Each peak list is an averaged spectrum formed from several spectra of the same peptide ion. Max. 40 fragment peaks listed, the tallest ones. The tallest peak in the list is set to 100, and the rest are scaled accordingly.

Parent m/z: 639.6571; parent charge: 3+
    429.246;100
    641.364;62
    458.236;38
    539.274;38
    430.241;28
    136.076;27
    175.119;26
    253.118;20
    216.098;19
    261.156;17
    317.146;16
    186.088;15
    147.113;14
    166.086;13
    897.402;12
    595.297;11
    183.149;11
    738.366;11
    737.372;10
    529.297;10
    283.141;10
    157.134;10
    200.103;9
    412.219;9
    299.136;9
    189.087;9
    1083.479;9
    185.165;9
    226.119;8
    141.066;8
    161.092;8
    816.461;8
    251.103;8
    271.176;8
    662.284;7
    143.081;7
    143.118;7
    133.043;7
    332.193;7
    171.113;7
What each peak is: {"147.113": "y1", "261.156": "y2", "332.193": "y3", "429.246": "y4", "189.087": "b2", "317.146": "b3", "529.297": "b5", "299.136": "b3-H2O", "412.219": "b4-H2O", "161.092": "a2", "283.141": "int. PAN", "133.043": "C(cam) immonium"}
Leading candidate: TSQLVSQIC(+57.02)NM(+15.99)PIPANK [0.99]
Modified residues: carbamidomethylation on C9 and oxidation on M11; Molecular formula: C80H137N23O27S2; Monoisotopic mass: 1915.9496 Da; Bond coverage: 7 of 16; From protein: 2-isopropylmalate synthase (leuA, P09151); Stretches of unproven order: T1-S2, L4-V5, S6-I13

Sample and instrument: The origin of the sample is Escherichia coli. Fragmentation type: HCD.